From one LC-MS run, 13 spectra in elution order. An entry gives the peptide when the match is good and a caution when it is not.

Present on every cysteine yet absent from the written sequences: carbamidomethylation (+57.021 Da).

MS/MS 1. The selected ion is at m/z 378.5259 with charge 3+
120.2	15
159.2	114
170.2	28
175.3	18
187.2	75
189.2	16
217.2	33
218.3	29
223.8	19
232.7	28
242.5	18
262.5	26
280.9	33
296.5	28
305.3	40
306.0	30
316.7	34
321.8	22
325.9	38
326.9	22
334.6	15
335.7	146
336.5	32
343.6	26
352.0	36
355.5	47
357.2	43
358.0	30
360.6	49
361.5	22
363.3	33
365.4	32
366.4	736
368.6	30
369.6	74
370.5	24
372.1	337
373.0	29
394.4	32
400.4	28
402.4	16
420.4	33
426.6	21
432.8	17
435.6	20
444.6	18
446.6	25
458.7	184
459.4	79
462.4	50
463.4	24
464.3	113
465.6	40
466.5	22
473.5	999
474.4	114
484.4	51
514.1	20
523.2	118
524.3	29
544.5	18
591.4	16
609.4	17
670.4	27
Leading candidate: KLLEGEECR, outside chance
Peak assignments: b6 2+ = 335.7, y3 = 464.3, b4 = 484.4, b3 = 355.5, b6 = 670.4

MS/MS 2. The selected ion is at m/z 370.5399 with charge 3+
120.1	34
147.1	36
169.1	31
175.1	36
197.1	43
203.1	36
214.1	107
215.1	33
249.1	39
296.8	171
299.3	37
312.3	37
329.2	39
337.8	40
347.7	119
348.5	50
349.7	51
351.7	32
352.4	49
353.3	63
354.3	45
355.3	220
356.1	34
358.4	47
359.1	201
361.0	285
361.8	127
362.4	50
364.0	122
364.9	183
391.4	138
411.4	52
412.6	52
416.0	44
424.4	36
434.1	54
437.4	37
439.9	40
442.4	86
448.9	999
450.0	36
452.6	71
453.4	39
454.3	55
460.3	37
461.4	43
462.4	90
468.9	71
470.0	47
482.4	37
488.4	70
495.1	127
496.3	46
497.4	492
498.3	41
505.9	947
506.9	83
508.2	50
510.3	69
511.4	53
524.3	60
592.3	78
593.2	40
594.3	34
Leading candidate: VNDSAIVHVR, secure
Share of listed intensity explained: 40%
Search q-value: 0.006
Peak assignments: y8 2+ = 448.9, y9 2+ = 505.9, p-H2O 3+ = 364.9, y7 2+ = 391.4, y6 2+ = 347.7, b2 = 214.1, y4 = 510.3, y3 = 411.4, b3 = 329.2, y1 = 175.1

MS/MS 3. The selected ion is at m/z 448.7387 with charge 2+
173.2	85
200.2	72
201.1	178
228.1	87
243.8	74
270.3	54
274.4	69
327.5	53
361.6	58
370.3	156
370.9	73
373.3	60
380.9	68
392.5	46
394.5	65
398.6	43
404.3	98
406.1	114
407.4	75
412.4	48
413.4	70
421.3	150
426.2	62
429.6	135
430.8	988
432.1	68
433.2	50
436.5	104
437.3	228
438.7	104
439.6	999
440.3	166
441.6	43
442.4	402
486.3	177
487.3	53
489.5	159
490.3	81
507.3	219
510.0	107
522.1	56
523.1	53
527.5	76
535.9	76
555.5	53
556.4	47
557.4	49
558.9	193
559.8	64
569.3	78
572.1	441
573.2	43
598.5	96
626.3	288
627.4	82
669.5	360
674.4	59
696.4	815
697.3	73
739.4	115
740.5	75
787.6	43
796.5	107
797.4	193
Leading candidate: no reliable match

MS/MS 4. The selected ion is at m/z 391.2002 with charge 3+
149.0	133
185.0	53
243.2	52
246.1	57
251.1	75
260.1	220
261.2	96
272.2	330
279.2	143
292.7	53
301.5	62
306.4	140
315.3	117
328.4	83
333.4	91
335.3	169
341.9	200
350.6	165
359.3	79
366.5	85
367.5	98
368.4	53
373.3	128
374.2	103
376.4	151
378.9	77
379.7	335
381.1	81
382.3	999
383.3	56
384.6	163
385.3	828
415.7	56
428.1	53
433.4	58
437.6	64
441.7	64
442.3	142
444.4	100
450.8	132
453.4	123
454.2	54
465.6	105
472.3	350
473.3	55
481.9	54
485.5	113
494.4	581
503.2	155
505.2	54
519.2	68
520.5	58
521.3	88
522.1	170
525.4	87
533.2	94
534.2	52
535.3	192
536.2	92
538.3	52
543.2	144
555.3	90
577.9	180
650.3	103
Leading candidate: TDHFQASLPR, favoured
Peak assignments: y3 = 385.3, y4 = 472.3, y2 = 272.2, b6 2+ = 350.6, y5 = 543.2, b8 2+ = 450.8, b5 2+ = 315.3, y4 isotope = 473.3

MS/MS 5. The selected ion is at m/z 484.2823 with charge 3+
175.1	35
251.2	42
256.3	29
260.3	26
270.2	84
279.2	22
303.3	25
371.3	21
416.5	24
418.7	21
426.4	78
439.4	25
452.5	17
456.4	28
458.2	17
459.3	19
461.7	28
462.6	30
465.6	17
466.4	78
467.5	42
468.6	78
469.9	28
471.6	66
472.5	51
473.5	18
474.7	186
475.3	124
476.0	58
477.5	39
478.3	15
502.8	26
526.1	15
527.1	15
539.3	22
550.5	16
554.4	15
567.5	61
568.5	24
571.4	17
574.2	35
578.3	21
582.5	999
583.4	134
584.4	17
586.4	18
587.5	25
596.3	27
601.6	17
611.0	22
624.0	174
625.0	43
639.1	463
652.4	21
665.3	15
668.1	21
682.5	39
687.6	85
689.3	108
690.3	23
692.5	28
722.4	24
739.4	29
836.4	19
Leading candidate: [+42.0106]-MGIGPAVAIPELLK, uncertain
Peak assignments: y13 2+ = 639.1, b10 2+ = 475.3, y9 2+ = 477.5, b8 = 739.4, y2 = 260.3, y12 2+ = 611.0

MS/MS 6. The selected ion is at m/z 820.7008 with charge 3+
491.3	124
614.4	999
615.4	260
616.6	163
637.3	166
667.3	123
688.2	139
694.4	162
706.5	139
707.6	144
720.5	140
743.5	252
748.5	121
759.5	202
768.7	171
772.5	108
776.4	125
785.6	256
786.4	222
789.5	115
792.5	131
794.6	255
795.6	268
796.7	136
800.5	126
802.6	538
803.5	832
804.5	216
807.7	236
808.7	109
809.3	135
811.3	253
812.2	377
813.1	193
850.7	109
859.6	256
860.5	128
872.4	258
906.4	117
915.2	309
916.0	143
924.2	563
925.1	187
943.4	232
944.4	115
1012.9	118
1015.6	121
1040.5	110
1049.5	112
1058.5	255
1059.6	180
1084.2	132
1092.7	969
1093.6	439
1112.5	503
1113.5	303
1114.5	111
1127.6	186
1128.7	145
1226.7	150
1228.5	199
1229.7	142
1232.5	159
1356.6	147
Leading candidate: unassigned

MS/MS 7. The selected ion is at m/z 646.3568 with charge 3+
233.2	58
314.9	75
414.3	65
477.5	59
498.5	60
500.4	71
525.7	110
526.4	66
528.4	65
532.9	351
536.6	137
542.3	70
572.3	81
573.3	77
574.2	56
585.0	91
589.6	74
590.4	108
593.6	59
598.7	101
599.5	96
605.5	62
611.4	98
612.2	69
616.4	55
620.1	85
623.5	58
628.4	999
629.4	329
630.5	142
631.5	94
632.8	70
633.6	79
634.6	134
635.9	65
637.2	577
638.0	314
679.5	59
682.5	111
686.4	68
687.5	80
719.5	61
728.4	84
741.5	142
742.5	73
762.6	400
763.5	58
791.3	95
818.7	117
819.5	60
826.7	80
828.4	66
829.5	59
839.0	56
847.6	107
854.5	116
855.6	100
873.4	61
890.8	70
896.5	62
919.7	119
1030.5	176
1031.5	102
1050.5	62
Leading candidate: VGEQCGNKPLLIPGDLVK, secure
Share of listed intensity explained: 41%
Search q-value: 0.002
Peak assignments: y6 = 628.4, y14 2+ = 762.6, y10 2+ = 532.9, y6 isotope = 629.4, y7 = 741.5, y17 2+ = 919.7, y8 = 854.5, y13 2+ = 682.5, b11 2+ = 598.7, y6-NH3 = 611.4, b7-NH3 = 728.4, y15 2+ = 826.7, y7 isotope = 742.5, b10 2+ = 542.3, b4 = 414.3, b8 = 873.4

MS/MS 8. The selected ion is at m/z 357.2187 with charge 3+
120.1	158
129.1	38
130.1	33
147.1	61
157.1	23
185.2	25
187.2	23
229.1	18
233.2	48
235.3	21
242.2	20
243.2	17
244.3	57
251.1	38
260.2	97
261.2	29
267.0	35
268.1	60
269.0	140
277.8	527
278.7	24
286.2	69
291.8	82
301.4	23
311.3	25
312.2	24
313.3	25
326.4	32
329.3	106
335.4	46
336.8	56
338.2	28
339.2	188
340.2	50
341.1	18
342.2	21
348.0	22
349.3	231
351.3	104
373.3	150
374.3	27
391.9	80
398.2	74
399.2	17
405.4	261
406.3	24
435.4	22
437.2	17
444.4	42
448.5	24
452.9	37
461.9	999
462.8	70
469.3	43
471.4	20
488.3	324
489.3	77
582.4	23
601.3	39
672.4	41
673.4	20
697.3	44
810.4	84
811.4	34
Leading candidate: no peptide assigned

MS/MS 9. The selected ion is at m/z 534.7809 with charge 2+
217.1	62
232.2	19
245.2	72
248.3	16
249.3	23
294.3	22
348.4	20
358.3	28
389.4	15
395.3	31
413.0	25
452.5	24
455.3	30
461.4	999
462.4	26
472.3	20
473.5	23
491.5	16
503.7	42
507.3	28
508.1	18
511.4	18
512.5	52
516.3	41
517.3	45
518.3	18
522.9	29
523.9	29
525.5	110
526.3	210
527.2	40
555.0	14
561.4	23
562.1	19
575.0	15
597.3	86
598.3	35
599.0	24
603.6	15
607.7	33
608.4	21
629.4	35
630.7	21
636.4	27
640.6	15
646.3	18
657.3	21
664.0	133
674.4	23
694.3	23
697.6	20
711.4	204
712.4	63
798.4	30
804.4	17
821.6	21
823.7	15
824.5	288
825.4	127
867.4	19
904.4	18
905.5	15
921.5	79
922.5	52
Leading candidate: unknown

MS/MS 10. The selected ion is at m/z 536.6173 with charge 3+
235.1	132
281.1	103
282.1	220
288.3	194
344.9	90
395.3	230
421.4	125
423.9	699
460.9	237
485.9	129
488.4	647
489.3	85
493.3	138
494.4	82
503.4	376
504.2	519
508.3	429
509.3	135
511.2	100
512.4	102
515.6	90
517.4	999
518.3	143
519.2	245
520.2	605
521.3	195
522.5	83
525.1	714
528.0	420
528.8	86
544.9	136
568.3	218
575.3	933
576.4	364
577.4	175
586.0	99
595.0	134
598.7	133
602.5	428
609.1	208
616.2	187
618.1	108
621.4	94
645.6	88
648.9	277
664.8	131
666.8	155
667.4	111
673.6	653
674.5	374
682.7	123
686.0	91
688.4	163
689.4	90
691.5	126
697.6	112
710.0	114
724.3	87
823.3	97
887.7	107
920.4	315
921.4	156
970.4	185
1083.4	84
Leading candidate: DFETADKILPMISK, uncertain
Peak assignments: b9 2+ = 517.4, y5 = 575.3, y12 2+ = 673.6, b9-H2O 2+ = 508.3, y5 isotope = 576.4, b8 = 920.4, b8 2+ = 460.9, b7-H2O 2+ = 395.3, y11 2+ = 609.1, y5 2+ = 288.3, y6 = 688.4, b8 isotope = 921.4, b4 = 493.3, a2 = 235.1, y6 2+ = 344.9, y6 isotope = 689.4

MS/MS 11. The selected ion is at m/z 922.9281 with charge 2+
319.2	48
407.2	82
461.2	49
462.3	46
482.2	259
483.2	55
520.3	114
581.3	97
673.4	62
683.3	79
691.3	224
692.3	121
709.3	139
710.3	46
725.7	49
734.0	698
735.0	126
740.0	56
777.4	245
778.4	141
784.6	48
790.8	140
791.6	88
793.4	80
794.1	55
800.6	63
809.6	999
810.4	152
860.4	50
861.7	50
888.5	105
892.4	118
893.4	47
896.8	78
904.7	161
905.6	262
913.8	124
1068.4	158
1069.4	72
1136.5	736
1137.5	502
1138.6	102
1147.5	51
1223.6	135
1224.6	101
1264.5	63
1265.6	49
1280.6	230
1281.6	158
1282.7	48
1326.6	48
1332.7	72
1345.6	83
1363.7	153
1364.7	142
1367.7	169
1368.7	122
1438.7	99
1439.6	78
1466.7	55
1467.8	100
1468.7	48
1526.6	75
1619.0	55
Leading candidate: unassigned

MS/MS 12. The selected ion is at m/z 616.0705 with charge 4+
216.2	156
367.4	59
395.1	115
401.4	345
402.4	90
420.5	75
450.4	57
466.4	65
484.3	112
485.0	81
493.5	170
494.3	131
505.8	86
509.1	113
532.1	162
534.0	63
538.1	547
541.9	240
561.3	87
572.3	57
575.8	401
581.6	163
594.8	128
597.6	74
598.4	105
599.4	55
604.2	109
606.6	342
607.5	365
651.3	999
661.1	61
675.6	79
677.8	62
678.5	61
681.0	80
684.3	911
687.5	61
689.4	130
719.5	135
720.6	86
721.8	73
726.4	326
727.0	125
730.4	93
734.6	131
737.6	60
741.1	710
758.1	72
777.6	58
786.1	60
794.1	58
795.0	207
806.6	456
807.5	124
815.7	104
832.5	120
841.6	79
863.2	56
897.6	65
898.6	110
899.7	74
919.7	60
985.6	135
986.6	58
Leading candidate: unidentified

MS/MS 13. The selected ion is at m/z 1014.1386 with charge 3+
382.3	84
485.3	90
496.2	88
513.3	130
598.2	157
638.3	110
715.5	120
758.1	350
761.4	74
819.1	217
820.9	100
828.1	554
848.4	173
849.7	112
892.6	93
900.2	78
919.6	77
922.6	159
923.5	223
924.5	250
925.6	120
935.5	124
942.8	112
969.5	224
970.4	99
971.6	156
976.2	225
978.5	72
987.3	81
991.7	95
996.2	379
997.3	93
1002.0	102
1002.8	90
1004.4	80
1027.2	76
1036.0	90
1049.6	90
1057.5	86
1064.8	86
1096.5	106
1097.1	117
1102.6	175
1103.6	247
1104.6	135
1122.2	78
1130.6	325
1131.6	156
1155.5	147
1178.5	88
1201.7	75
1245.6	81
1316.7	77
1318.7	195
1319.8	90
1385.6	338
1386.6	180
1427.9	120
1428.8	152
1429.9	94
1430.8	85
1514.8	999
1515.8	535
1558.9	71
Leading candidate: unknown

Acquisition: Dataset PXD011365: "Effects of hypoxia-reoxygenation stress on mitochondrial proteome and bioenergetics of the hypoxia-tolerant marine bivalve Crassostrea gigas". The biological material was derived from Magallana gigas. Recorded for this sample: material: gill mitochondria; extract: phosphoprotein-enriched mitochondrial proteins. The proteins were cleaved with trypsin. The experiment used CID for fragmentation. The fragment scans are low resolution (about ±0.5 m/z).